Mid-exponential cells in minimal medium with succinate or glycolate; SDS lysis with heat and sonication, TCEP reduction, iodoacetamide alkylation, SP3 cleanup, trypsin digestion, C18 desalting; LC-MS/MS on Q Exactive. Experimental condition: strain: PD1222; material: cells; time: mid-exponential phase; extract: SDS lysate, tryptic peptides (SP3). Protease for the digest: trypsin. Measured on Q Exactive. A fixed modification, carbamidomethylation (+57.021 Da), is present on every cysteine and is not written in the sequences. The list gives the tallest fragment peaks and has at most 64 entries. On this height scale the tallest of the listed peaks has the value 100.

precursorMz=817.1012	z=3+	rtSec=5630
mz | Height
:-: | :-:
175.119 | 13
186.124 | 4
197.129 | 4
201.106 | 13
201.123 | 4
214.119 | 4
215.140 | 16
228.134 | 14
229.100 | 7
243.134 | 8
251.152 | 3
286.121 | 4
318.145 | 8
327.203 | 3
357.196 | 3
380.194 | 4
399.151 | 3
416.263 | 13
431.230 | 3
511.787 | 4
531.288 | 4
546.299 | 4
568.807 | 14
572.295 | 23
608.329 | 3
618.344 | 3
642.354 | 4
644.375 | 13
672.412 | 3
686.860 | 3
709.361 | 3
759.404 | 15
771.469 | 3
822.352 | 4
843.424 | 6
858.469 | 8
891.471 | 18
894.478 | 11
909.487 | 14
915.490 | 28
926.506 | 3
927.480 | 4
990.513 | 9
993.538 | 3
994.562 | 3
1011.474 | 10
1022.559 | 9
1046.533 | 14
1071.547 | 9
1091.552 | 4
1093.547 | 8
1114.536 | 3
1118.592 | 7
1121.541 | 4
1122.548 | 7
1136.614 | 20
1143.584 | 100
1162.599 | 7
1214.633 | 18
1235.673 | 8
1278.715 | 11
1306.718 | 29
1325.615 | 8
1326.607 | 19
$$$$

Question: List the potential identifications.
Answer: EIGADRPAVINVAPMGVDLDQIR
Match probability: 0.99
Other contenders: nothing close

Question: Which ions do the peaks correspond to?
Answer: 175.12 -> y1 +R, 416.26 -> y3 +QI, 531.29 -> y4 +D, 644.38 -> y5 +L, 759.40 -> y6 +D, 858.47 -> y7 +V, 915.49 -> y8 +G, 1046.53 -> y9 +M, 1143.58 -> y10 +P, 572.30 -> y10++, 1214.63 -> y11 +A, 243.13 -> b2 +EI, 909.49 -> b9, 1022.56 -> b10 +I, 511.79 -> b10++, 1136.61 -> b11 +N, 568.81 -> b11++, 1235.67 -> b12 +V, 618.34 -> b12++, 1306.72 -> b13 +A, 891.47 -> b9-H2O, 1118.59 -> b11-H2O, 215.14 -> a2, 1278.72 -> a13, 186.12 -> internal-NV-CO, 201.11 -> internal-PM-CO, 214.12 -> internal-NV, 228.13 -> internal-IN, 229.10 -> internal-PM, 286.12 -> internal-PMG, 327.20 -> internal-VIN